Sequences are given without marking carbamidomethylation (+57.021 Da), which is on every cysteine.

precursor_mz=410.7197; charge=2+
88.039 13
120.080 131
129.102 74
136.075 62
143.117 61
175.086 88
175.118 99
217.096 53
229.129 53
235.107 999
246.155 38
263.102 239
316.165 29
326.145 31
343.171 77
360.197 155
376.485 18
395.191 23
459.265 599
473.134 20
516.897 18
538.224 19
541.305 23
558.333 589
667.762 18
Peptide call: DFVVNAR (secure, 98%)
Mods: none
Error: +1.2 ppm
Intensity explained: 85%
Bonds covered: 5 of 6
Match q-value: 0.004
From protein: Uncharacterized protein (MSMEI_1229, I7F7Z3)
Location: 89-95
Observed mass: 819.425 Da
Fragment annotation: a1 = 88.039, imm(F) = 120.080, y1 = 175.118, y2-NH3 = 229.129, a2 = 235.107, y2 = 246.155, b2 = 263.102, y3-NH3 = 343.171, y3 = 360.197, y4 = 459.265, y5-NH3 = 541.305, y5 = 558.333

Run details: Material from Mycolicibacterium smegmatis was analysed. The enzyme used for digestion was trypsin. The fragmentation method was HCD, and the measurements were made on Orbitrap Fusion Lumos.